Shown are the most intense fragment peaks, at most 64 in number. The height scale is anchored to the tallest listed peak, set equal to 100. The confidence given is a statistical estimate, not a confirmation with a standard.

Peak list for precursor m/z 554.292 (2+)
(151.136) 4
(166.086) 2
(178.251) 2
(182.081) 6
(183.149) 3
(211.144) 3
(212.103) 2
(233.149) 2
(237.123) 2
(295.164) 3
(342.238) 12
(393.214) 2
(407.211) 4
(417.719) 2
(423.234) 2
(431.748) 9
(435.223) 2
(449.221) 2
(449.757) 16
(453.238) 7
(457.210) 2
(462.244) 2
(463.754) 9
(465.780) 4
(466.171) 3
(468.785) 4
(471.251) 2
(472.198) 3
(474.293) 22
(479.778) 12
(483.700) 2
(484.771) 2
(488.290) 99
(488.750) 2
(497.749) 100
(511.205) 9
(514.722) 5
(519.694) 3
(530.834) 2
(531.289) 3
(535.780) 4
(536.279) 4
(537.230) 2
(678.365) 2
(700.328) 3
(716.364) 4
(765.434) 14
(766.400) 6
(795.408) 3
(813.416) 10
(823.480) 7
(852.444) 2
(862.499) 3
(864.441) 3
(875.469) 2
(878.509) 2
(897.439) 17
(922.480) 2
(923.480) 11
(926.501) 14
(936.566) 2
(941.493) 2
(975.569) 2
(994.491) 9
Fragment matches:
182.08  y1 +Y
295.16  y2 +L
766.40  y6
897.44  y7 +M
449.22  y7²⁺
994.49  y8 +P
497.75  y8²⁺
211.14  b2 +IP
457.21  b4 +MD
700.33  b6 +DK
813.42  b7 +L
407.21  b7²⁺
926.50  b8 +L
463.75  b8²⁺
795.41  b7-H2O
183.15  a2
Possible peptides:
- IPMDDKLLY	99%
Chemical formula: C51H82N10O15S | Calculated monoisotopic mass: 1106.5682 Da | Explained intensity: 38% | Cleavages seen: 7 of 8 | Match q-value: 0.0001 | From protein: Trinucleotide repeat-containing gene 18 protein (TNRC18, O15417) | Taxon: Homo sapiens | Order not shown by the fragments: D5-K6
Probably co-isolated: GLLNRPNPLL, charge 2, m/z 553.84; its peaks: y3 342.24, b7 765.43, y7 823.48, y8 936.57, b9 975.57

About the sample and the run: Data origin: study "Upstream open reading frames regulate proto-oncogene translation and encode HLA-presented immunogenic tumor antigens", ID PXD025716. The analysed material came from Homo sapiens. No protease digestion was performed before the peptides were measured. Fragmentation type: CID.